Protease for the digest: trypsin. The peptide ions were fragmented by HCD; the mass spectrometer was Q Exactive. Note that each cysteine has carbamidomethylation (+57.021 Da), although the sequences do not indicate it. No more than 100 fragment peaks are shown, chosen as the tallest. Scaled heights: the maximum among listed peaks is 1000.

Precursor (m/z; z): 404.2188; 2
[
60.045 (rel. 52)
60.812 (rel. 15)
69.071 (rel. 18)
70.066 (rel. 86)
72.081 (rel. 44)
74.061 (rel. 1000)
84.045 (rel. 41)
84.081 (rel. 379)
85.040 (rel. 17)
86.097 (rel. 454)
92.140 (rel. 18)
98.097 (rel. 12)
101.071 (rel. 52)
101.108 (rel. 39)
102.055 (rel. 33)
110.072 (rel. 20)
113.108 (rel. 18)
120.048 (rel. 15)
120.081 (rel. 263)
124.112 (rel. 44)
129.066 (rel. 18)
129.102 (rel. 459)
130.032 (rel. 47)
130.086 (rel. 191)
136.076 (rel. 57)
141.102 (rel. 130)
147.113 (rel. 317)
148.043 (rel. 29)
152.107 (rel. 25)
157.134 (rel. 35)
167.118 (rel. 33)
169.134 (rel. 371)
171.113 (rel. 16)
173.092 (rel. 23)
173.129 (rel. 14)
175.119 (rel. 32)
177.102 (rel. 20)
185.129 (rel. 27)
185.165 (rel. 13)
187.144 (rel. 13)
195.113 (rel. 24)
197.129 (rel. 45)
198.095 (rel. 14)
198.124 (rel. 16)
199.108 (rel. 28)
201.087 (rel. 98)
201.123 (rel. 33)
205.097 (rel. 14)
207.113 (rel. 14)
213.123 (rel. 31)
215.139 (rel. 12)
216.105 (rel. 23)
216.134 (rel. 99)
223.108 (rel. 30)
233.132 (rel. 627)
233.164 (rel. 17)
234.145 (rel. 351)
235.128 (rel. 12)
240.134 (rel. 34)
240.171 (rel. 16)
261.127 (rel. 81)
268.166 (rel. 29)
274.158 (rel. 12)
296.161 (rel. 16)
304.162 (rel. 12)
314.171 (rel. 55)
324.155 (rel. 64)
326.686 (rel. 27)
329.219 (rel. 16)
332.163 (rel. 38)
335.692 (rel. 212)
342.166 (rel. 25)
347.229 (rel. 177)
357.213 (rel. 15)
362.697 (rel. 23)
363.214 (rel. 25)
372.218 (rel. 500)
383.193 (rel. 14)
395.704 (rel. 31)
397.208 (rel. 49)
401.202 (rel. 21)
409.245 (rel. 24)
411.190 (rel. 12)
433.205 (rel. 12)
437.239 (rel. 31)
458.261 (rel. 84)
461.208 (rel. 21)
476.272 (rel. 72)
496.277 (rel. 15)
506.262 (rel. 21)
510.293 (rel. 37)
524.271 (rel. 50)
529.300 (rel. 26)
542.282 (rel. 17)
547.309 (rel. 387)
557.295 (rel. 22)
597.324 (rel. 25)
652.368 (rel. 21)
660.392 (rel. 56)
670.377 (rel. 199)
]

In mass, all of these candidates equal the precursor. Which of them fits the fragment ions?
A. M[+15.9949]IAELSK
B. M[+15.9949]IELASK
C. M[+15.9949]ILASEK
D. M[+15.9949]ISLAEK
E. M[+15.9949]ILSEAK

A, M[+15.9949]IAELSK. How many b and y ions does each candidate match? 10 for A, 6 for B, 5 for C, 5 for D and 5 for E.

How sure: 99%
Fragment annotation: 233.132 is a2; 372.218 is prec-CH4SO++; 129.102 is y1-H2O; 86.097 is immonium L/I; 547.309 is y5; 84.081 is immonium K-NH3; 234.145 is y2; 147.113 is y1; 130.086 is y1-NH3; 347.229 is y3; 216.134 is y2-H2O; 458.261 is y4-H2O; 261.127 is b2; 476.272 is y4; 660.392 is y6; 314.171 is int(IAE); 60.045 is immonium S; 397.208 is b4-CH4SO; 197.129 is b2-CH4SO; 84.045 is immonium E-H2O; 101.108 is immonium K; 332.163 is b3; 510.293 is b5-CH4SO; 102.055 is immonium E; 395.704 is prec-NH3++; 268.166 is b3-CH4SO; 529.300 is y5-H2O; 597.324 is b6-CH4SO; 401.202 is int(AELS); 461.208 is b4; 329.219 is y3-H2O; 296.161 is int(IAE-H2O); 120.048 is a1; 274.158 is y5++